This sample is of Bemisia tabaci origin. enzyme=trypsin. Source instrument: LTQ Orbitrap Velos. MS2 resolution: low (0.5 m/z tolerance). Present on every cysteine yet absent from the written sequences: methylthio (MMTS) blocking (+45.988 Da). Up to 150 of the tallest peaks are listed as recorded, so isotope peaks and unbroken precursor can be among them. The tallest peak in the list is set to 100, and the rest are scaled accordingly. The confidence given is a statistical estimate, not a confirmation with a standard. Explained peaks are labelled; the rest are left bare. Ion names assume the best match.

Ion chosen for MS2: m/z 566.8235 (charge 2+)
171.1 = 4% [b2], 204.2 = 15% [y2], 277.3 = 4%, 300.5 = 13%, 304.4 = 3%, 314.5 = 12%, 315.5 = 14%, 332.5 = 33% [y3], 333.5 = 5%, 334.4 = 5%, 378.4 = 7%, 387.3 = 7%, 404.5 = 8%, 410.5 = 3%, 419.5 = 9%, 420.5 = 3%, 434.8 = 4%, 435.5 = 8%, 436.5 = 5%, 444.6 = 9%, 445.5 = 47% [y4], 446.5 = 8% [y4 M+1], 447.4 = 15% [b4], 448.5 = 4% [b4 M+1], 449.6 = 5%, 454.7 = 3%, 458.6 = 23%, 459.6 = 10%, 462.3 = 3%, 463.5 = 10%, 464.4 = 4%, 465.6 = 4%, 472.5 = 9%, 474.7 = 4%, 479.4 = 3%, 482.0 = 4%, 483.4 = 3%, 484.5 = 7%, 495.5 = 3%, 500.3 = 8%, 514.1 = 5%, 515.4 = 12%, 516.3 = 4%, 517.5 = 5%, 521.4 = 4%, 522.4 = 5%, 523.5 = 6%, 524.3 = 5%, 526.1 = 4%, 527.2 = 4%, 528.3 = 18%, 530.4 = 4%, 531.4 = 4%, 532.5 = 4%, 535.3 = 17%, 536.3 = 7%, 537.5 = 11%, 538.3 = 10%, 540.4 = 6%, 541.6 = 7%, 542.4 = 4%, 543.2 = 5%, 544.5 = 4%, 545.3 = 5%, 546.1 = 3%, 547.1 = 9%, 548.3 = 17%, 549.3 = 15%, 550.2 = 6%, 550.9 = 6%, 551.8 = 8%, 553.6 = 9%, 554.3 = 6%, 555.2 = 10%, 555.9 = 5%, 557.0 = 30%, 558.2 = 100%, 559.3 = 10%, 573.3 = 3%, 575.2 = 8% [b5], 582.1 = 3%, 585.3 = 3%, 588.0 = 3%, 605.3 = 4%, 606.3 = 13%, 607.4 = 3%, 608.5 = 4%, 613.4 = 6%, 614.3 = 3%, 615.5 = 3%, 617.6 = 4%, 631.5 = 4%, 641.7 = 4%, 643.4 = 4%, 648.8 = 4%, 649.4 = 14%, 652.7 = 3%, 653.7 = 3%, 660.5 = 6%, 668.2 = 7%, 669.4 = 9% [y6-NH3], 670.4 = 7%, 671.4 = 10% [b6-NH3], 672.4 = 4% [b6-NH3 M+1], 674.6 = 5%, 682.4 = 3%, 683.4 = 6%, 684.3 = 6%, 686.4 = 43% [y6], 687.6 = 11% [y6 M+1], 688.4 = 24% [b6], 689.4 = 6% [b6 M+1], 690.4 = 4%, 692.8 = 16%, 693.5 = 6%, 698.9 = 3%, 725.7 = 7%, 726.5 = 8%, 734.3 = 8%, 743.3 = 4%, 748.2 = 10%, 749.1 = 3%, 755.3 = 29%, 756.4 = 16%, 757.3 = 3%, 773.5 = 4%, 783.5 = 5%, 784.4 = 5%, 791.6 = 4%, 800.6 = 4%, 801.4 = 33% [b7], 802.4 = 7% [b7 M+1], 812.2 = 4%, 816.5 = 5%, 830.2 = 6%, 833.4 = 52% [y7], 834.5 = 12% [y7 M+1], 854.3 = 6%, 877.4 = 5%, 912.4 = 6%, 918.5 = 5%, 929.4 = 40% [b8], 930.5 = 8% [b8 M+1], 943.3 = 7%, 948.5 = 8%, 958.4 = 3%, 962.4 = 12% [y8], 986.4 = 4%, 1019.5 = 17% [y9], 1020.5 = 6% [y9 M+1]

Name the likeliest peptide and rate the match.
#1 LGEFQLIQGK	0.99

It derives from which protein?
Isovaleryl-CoA dehydrogenase, mitochondrial (BEMITA_LOCUS6293, A0A9P0A9V1), residues 307 to 316.

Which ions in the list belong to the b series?
b2, b4, b5, b6, b7 and b8.

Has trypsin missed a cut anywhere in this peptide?
None present.